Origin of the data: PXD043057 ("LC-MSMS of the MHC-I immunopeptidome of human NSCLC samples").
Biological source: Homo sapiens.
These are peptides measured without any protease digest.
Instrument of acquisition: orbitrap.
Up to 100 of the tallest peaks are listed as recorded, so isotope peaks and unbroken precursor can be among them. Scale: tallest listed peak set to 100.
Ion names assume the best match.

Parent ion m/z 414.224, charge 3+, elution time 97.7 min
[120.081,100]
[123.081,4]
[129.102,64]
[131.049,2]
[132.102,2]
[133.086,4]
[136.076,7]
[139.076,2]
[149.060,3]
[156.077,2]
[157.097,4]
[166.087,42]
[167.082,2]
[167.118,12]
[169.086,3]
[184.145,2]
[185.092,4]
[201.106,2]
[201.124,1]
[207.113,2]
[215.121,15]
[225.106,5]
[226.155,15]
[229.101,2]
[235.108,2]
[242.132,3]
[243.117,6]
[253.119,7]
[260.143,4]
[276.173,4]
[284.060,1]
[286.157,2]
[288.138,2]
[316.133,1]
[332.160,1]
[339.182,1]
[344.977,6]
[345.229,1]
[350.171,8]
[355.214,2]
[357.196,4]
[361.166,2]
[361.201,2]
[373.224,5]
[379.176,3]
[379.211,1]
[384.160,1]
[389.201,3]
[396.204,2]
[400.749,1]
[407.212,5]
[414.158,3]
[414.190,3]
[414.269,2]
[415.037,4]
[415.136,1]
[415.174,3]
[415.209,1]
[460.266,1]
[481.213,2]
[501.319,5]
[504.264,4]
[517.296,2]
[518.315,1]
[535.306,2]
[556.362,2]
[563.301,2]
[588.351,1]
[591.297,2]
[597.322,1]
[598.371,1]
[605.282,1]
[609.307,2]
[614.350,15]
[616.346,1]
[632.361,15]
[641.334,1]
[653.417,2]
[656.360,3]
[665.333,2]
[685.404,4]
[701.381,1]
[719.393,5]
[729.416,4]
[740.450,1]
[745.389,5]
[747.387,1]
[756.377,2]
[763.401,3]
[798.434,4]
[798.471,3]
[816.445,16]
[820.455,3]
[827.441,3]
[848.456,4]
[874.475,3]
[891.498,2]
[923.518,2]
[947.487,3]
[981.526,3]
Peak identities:
166.087  y1 +F
253.119  y2 +S
350.171  y3 +P
481.213  y4 +M
609.307  y5 +K
756.377  y6 +F
981.526  y8 +PK
260.143  b2 +KM
357.196  b3 +P
632.361  b5 +KF
891.498  b7 +KM
235.108  y2-18
332.160  y3-18
591.297  y5-18
242.132  b2-18
243.117  b2-17
339.182  b3-18
614.350  b5-18
874.475  b7-17
157.097  int PS-28
167.082  int PS-18
185.092  int PS
201.106  int MP-28
226.155  int PK
229.101  int MP
276.173  int KF
316.133  int MPS
373.224  int PKF
407.212  int FKM
501.319  int PKFK
504.264  int MPKF
535.306  int KFKM
729.416  int PKFKMP
120.081  F immonium
Assignment: KMPKFKMPSF
Est. probability: 99%
Not ruled out: none in contention
Chemical formula: C59H93N13O12S2 | Calculated monoisotopic mass: 1239.6508 Da | Matched intensity: 52% | Bond coverage: 8 of 9 | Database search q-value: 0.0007 | Observed mass: 1239.650 Da | Order not fixed by the main ion series: K1-M2